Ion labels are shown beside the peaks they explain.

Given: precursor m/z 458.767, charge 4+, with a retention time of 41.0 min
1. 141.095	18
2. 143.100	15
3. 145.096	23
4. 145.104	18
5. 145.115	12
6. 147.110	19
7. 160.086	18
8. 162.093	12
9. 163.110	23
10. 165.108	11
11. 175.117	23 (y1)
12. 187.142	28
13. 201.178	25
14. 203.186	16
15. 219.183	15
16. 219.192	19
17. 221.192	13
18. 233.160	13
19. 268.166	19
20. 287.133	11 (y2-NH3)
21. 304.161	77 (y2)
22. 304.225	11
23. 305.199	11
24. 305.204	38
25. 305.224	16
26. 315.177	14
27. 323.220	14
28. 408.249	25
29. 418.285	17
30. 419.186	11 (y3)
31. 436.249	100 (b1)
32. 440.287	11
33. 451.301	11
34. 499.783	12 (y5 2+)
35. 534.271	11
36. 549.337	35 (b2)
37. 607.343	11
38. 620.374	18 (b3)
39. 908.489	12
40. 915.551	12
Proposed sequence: [iTRAQ8plex]-MLATLFK[iTRAQ8plex]DER
Est. probability: 99%
Runners-up: none close
Chemical formula: C68[13C]14H138N20[15N]2O22S
Matched intensity: 35%
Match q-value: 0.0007
Order taken from the database: T4-L5, F6-K7

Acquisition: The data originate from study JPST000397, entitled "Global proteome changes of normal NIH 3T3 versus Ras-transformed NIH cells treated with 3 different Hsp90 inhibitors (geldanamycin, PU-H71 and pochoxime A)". The biological source of the sample is Mus musculus. The digestion used trypsin. Source instrument: TripleTOF 5600.